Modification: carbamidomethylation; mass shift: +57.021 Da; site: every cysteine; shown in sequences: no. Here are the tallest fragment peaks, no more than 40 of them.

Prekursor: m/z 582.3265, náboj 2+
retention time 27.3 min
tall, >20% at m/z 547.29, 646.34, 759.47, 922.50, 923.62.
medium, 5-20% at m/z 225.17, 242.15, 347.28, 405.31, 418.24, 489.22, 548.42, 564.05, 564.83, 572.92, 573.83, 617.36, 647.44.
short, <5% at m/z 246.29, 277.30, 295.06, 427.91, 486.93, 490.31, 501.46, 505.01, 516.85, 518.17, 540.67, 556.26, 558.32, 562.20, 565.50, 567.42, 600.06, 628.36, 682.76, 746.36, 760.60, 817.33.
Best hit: LQYLVEATAR
Confidence: high
Other contenders: nothing close
Matched intensity: 78% | Bond coverage: 7 of 9 | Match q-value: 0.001 | Protein's organism: Trypanosoma brucei | Observed mass: 1162.638 Da | Residues whose order the peaks leave open: L1-Q2, A9-R10
Assignments: y2 = 246.29, y3 = 347.28, y4 = 418.24, y5 = 547.29, y6 = 646.34, y7 = 759.47, y8 = 922.50, b2 = 242.15, b3 = 405.31, b4 = 518.17, b5 = 617.36, b6 = 746.36, b7 = 817.33, y6-H2O = 628.36, b2-NH3 = 225.17, y5 iso1 = 548.42, y6 iso1 = 647.44, y7 iso1 = 760.60, y8 iso1 = 923.62

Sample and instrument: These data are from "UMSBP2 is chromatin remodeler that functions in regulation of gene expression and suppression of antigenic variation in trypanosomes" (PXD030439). The sample was taken from Trypanosoma brucei. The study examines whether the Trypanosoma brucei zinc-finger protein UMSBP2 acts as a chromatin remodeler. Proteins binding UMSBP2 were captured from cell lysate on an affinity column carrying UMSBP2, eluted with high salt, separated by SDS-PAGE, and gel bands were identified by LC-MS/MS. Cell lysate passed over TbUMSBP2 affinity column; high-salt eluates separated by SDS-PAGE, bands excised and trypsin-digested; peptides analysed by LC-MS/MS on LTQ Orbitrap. Experimental condition: material: cell lysate; treatment: affinity pull-down with TbUMSBP2 bait; extract: high-salt eluate, SDS-PAGE gel band, tryptic digest. Digestion: trypsin. Instrument: LTQ Orbitrap; fragmentation: CID. MS2 resolution: low (0.5 m/z tolerance).